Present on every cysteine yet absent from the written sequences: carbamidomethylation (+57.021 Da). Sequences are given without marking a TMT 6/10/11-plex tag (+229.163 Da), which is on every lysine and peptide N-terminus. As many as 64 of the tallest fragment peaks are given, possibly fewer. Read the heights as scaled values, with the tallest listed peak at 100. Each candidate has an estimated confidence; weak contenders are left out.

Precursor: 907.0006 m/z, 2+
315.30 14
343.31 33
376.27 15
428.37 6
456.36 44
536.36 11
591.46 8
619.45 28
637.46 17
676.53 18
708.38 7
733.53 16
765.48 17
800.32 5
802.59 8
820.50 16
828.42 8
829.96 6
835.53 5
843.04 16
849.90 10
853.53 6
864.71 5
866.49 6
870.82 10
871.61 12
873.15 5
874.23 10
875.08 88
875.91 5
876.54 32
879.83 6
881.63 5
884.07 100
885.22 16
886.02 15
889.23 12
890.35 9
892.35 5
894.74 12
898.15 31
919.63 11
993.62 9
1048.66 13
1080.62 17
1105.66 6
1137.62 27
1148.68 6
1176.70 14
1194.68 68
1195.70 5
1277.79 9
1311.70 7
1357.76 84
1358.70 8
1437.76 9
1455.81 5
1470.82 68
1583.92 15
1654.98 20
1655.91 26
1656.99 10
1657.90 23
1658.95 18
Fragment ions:
315.30,a1
343.31,b1
376.27,y1
428.37,a2
456.36,b2
536.36,y2
591.46,a3
619.45,b3
637.46,y3
676.53,b4
708.38,y4
733.53,b5
765.48,y5
802.59,b6-18
820.50,b6
876.54,y6-18
898.15,prec-18^2+
919.63,b7
993.62,y7
1048.66,b8
1080.62,y8
1105.66,b9
1137.62,y9
1148.68,a10
1176.70,b10
1194.68,y10
1195.70,y10 13C
1277.79,b11
1357.76,y11
1358.70,y11 13C
1437.76,b12
1470.82,y12
Best match: IIYGGSVT[+27.9949]GATCK, 90%
PTMs: formylation on T8; Error: +0.5 ppm; Explained intensity: 58%; Cleavages seen: 12 of 12; Measured neutral mass: 1811.987 Da; Order taken from the database: none

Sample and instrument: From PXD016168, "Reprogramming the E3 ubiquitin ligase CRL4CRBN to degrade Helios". This sample is of Homo sapiens origin. Sample conditions: run type: fraction series; strain: Jurkat; material: cells; health: T-cell acute lymphoblastic leukemia cell line; time: 4 hours; tmt channels: vehicle (DMSO) x3, ALV1 1 µM, ALV2 1 µM; fraction: 15. The digestion used trypsin. Which instrument and fragmentation? Orbitrap Fusion Lumos and CID. Expect fragment mass errors of up to 0.5 m/z.